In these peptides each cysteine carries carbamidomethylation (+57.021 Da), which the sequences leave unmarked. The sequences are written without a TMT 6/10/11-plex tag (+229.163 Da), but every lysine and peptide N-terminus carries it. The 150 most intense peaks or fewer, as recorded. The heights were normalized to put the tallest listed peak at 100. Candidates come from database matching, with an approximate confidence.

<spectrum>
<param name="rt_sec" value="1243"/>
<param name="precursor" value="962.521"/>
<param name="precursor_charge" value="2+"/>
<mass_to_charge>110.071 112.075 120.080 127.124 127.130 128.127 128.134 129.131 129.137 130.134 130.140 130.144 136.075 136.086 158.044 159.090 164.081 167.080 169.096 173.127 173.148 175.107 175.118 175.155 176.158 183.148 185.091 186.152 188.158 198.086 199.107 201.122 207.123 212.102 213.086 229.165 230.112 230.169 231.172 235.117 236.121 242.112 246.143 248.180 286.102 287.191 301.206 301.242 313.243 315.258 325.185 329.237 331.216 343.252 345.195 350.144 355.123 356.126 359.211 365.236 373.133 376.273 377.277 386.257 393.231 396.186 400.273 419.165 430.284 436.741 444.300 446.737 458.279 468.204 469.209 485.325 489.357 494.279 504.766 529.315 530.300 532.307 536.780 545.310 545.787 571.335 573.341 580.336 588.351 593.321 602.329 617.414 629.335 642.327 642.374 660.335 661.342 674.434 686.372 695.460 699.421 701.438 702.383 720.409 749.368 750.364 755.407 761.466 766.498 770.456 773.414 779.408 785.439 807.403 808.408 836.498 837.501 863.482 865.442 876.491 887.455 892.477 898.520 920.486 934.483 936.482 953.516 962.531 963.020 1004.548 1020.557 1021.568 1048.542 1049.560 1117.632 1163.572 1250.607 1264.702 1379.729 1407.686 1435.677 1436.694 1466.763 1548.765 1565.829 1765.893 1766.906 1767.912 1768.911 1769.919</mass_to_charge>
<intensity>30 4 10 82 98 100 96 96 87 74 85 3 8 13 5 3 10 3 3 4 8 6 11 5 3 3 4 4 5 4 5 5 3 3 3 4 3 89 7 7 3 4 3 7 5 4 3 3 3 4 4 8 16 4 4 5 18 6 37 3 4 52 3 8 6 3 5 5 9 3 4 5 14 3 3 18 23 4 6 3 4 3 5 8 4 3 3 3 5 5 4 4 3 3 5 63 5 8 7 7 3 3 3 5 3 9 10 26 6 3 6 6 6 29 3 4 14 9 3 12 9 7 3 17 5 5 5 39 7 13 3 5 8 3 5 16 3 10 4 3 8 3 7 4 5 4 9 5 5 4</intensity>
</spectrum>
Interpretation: EVSDFIQDSGQIK
Confidence in the match: 0.99
Intensity explained: 68%
Bonds covered: 12 of 12
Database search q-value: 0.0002
Neutral mass: 1923.027 Da
Order not fixed by the main ion series: none
Peak labels: y1 376.27; y2 489.36; y3 617.41; y4 674.43; y5 761.47; y6 876.49; y7 1004.55; y8 1117.63; y9 1264.70; y10 1379.73; y11 1466.76; y12 1565.83; b1 359.21; b2 458.28; b3 545.31; b4 660.34; b5 807.40; b6 920.49; b7 1048.54; b8 1163.57; b9 1250.61; b11 1435.68; b12 1548.77; b4-H2O 642.33; a1 331.22; a2 430.28; a5 779.41; a11 1407.69; precursor-H2O++ 953.52; imm F 120.08; whole tag 230.17; reporter ion 127.12; reporter ion 127.13; reporter ion 128.13; reporter ion 128.13; reporter ion 129.13; reporter ion 129.14; reporter ion 130.13; reporter ion 130.14; reporter ion 130.14; whole tag 13C 231.17; y1 13C 377.28; b4 13C 661.34; b5 13C 808.41

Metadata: Proteolytic enzyme: trypsin. The method of fragmentation was HCD.